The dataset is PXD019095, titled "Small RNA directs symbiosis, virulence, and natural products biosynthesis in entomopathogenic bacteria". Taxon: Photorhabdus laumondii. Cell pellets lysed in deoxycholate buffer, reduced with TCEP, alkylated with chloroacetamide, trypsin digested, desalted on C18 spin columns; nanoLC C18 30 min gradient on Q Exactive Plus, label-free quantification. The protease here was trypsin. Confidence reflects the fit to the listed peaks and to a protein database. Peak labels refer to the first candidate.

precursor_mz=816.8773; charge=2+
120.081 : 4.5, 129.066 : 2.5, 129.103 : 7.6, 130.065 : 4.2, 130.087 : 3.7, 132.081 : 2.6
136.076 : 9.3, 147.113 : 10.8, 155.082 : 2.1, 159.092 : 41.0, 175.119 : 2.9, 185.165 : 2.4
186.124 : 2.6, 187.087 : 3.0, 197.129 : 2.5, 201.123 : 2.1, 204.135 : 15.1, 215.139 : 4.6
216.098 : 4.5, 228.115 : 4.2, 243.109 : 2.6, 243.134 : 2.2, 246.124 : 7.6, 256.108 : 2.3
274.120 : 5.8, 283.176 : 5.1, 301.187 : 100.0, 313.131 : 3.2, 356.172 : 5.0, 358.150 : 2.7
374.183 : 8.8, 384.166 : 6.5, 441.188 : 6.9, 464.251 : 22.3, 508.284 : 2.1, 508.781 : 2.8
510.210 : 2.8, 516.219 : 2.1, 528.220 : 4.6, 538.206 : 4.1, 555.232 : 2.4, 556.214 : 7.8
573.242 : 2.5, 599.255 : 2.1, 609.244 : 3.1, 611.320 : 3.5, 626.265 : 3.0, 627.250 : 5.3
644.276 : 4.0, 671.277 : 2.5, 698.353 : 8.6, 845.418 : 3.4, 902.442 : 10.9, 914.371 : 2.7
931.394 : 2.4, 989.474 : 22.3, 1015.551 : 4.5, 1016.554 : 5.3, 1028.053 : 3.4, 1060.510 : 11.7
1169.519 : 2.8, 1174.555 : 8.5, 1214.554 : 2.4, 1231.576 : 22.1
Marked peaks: 147.113 [y1] | 204.135 [y2] | 301.187 [y3] | 464.251 [y4] | 611.320 [y5] | 698.353 [y6] | 845.418 [y7] | 902.442 [y8] | 989.474 [y9] | 1060.510 [y10] | 1174.555 [y11] | 1231.576 [y12] | 129.066 [b2] | 216.098 [b3] | 573.242 [b6] | 644.276 [b7] | 129.103 [y1-H2O] | 130.087 [y1-NH3] | 186.124 [y2-H2O] | 283.176 [y3-H2O] | 1214.554 [y12-NH3] | 384.166 [b4-H2O] | 441.188 [b5-H2O] | 555.232 [b6-H2O] | 556.214 [b6-NH3] | 626.265 [b7-H2O] | 627.250 [b7-NH3] | 155.082 [internal PG] | 243.109 [internal GNA] | 246.124 [internal SW-CO] | 256.108 [internal SW-H2O] | 274.120 [internal SW] | 358.150 [internal WGN] | 120.081 [immonium F] | 136.076 [immonium Y] | 159.092 [immonium W]
Best match: AGSWGNASGFSFYPGK
Conf.: 0.99
Not ruled out: -
Modifications: none; Elemental formula: C76H101N19O22; Monoisotopic mass: 1631.7369 Da; Precursor error: +2.0 ppm; Intensity explained: 80%; Cleavages seen: 14 of 15; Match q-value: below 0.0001; Protein: Aminotransferase class V-fold PLP-dependent enzyme (GPY51_07080, A0A6L9JPI1); Protein positions: 174-189; Precursor neutral mass: 1631.740 Da